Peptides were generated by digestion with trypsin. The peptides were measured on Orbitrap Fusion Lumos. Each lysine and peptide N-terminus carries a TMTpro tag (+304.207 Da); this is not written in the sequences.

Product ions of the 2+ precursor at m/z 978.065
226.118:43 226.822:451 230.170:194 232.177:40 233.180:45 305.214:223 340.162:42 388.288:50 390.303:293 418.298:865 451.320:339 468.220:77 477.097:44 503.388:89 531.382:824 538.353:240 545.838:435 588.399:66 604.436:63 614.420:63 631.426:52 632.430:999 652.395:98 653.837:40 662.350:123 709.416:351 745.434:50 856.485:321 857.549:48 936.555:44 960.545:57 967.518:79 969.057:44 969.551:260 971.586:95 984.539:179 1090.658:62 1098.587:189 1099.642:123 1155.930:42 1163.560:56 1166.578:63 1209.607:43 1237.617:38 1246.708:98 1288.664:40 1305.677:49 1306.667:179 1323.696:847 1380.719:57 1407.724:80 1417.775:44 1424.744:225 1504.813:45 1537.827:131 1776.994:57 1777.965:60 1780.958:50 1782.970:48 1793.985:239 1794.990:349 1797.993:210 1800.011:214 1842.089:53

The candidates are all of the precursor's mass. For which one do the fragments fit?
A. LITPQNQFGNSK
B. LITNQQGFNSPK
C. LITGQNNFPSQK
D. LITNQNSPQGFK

LITPQNQFGNSK (A). How many b and y ions match? 20 for A, 9 for B, 9 for C and 9 for D.

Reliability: 99%
Assignments: 632.430 is b3 | 418.298 is b1 | 1323.696 is y9 | 531.382 is b2 | 709.416 is y4 | 451.320 is y1 | 856.485 is y5 | 390.303 is a1 | 969.551 is precursor-NH3++ | 538.353 is y2 | 1424.744 is y10 | 305.214 is tag ion | 1098.587 is y7 | 984.539 is y6 | 1306.667 is y9-NH3 | 1537.827 is y11 | 662.350 is y9++ | 1099.642 is b7 | 652.395 is y3 | 1246.708 is b8 | 971.586 is b6 | 503.388 is a2 | 1407.724 is y10-NH3 | 967.518 is y6-NH3 | 468.220 is internal PQNQ | 614.420 is b3-H2O | 604.436 is a3 | 1305.677 is y9-H2O | 857.549 is b5 | 1504.813 is b11 | 969.057 is precursor-H2O++ | 1417.775 is b10 | 226.118 is internal PQ | 1209.607 is y8-NH3 | 340.162 is internal PQN | 653.837 is y9-NH3++